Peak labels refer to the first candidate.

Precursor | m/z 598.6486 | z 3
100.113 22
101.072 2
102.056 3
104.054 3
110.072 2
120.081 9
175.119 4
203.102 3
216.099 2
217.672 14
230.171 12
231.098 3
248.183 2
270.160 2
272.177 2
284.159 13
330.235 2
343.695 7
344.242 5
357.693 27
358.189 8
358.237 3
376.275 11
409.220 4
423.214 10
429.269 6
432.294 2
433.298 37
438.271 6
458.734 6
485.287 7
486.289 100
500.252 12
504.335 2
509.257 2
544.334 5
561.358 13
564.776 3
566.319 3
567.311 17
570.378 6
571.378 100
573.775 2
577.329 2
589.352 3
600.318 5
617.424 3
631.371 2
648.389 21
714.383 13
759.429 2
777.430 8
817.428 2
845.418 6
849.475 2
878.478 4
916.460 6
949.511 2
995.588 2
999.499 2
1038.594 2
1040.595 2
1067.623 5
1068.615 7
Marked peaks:
433.298: y2+
357.693: b4++
648.389: y4+
567.311: b3+
561.358: y3+
714.383: b4+
284.159: b3++
230.171: cleaved tag
500.252: b7-H2O++
376.275: y1+
423.214: b5++
120.081: imm. F
777.430: y5+
845.418: b5+
438.271: b2+
458.734: b6++
916.460: b6+
544.334: y3-NH3+
878.478: y6+
231.098: internal TE
564.776: b8-H2O++
102.056: imm. E
203.102: internal TE-CO
104.054: imm. M
759.429: y5-H2O+
999.499: b7-H2O+
631.371: y4-NH3+
509.257: b7++
949.511: y7+
110.072: imm. H
817.428: a5+
101.072: imm. Q
573.775: b8++
216.099: internal SQ
Best candidate: (tmt)-AHEFMATESQGK(tmt) [99%]
PTMs: a TMT 6/10/11-plex tag on the N-terminus and a TMT 6/10/11-plex tag on K12; Molecular formula: C72[13C]8H126N18[15N]2O24S; Theoretical neutral mass: 1792.9184 Da; Intensity explained: 45%; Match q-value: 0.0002; Precursor neutral mass: 1792.924 Da; Order not fixed by the main ion series: A1-H2

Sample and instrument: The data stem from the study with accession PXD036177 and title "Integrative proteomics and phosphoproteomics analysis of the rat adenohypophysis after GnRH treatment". The sample material stems from Rattus norvegicus. The sample: material: adenohypophysis; multiplexed conditions: negative control and GnRH (gonadorelin) treated. Digested with trypsin. Instrument: Q Exactive HF, HCD.